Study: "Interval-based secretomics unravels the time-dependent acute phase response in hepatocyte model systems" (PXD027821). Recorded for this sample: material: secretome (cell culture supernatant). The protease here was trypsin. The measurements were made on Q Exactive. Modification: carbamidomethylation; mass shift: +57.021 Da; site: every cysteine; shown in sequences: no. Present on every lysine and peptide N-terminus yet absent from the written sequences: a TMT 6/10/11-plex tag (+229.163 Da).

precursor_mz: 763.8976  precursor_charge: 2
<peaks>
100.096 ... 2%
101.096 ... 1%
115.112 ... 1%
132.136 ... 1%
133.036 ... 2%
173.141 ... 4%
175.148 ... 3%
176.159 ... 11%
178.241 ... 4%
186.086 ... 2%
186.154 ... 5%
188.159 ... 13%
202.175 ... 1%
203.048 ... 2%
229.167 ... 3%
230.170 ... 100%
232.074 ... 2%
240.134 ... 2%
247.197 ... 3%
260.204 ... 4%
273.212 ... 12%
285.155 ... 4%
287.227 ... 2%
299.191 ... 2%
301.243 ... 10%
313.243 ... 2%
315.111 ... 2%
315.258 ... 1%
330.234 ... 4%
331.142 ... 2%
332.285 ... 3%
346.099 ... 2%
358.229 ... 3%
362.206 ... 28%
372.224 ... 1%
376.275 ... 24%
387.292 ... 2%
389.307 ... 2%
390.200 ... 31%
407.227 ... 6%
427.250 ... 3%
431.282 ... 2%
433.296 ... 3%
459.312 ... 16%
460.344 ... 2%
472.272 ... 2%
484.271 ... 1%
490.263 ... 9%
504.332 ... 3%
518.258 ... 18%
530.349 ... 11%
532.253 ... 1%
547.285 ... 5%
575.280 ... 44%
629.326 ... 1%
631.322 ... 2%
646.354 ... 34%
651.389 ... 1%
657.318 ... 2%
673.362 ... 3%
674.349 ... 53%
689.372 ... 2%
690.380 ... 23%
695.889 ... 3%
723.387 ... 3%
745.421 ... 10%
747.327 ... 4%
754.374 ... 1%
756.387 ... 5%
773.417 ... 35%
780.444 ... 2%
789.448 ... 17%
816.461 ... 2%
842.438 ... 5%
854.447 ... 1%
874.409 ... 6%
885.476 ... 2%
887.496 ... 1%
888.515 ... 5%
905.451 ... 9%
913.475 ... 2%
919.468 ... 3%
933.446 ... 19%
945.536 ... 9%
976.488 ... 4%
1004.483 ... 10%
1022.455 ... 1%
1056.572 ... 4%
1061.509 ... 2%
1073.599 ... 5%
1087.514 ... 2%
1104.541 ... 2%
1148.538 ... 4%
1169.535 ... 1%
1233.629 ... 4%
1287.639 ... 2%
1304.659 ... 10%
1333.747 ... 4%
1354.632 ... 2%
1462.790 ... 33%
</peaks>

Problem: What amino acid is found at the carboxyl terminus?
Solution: It is lysine (K).

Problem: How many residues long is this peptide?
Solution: Its length is 9 residues.

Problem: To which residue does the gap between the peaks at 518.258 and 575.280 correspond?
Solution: Difference 57.022, in line with glycine (G) (residue mass 57.021).

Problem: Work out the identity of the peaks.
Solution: y1 at 376.275, y4 at 754.374, b1 at 390.200, b2 at 518.258, b3 at 575.280, b4 at 674.349, b5 at 773.417, b6 at 933.446, b7 at 1004.483, y2-CH4SO at 459.312, y3-CH4SO at 530.349, y4-CH4SO at 690.380, y5-CH4SO at 789.448, y6-CH4SO at 888.515, y7-CH4SO at 945.536, y8-CH4SO at 1073.599, b4-NH3 at 657.318, b5-NH3 at 756.387, b8-CH4SO at 1087.514, a1 at 362.206, a2 at 490.263, a3 at 547.285, a4 at 646.354, a5 at 745.421, a6 at 905.451, a7 at 976.488, int. QGV at 285.155, int. VCA at 331.142, intact tag at 230.170

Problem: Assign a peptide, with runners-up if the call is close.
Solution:
1. CQGVVCAM[+15.9949]K (high)

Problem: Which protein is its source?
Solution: Cold shock domain-containing protein E1 (CSDE1, O75534), residues 186 to 194.

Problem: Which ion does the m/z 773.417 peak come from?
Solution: That's b5 at m/z 773.417, in other words the first 5 residues (CQGVV), charge 1+.

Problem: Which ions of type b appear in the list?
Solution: b1, b2, b3, b4, b5, b6 and b7.

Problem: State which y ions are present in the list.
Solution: y1 and y4.